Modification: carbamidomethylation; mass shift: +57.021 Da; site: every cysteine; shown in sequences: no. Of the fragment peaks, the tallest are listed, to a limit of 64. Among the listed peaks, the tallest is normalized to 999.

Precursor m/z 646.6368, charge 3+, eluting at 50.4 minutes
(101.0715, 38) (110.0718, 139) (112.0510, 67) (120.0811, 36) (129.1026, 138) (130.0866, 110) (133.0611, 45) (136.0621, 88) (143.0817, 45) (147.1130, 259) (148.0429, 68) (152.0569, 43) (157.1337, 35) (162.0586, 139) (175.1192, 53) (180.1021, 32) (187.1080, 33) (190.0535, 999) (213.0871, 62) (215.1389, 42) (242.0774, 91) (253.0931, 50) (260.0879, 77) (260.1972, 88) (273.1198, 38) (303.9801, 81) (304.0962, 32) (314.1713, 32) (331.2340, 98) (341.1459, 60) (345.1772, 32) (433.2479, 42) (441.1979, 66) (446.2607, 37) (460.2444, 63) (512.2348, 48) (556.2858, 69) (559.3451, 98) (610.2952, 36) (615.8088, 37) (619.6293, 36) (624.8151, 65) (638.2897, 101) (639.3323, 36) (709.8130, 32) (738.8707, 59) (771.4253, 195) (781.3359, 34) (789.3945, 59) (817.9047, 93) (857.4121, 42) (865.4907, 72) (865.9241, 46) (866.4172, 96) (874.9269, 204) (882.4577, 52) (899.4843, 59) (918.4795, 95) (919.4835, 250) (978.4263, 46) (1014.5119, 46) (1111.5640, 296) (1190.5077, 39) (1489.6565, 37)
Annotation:
101.0715: Q immonium
110.0718: H immonium
129.1026: y1-H2O
130.0866: y1-NH3
147.1130: y1
162.0586: a1
190.0535: b1
213.0871: int(PD)
215.1389: int(TL)
253.0931: int(DH)
260.1972: y2
273.1198: int(NGT)
304.0962: b2
331.2340: y3
341.1459: int(PDQ)
441.1979: int(PDLD)
446.2607: y4
512.2348: int(PDLDA)
556.2858: y10++
559.3451: y5
615.8088: y11-H2O++
624.8151: y11++
738.8707: y13++
771.4253: y7
789.3945: y14++
817.9047: y15++
865.9241: y16-H2O++
866.4172: y16-NH3++
874.9269: y16++
882.4577: y8-NH3
899.4843: y8
1014.5119: y9
1111.5640: y10
Peptide matches:
- (ac)-M(ox)NGTLDHPDQPDLDAIK (99%)
Modified residues: acetylation on the N-terminus and oxidation on M1 | Precursor mass error: +2.5 ppm | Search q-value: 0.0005 | Source protein: CUGBP Elav-like family member 1 (Celf1, P28659) | Order taken from the database: L5-D6, P11-D12

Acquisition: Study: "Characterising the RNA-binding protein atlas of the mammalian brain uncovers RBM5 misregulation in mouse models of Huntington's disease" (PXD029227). This sample is of Mus musculus origin. Recorded for this sample: material: brain hemisphere dissociated cells; genotype: wild type (R6/2 littermate); treatment: UV cross-linked (254 nm); extract: oligo(dT) pull-down of RNA-bound peptides; method: Q Exactive HF, C18 nanoLC, DDA. Proteins were subjected to digestion with trypsin. Fragment ions were generated by HCD.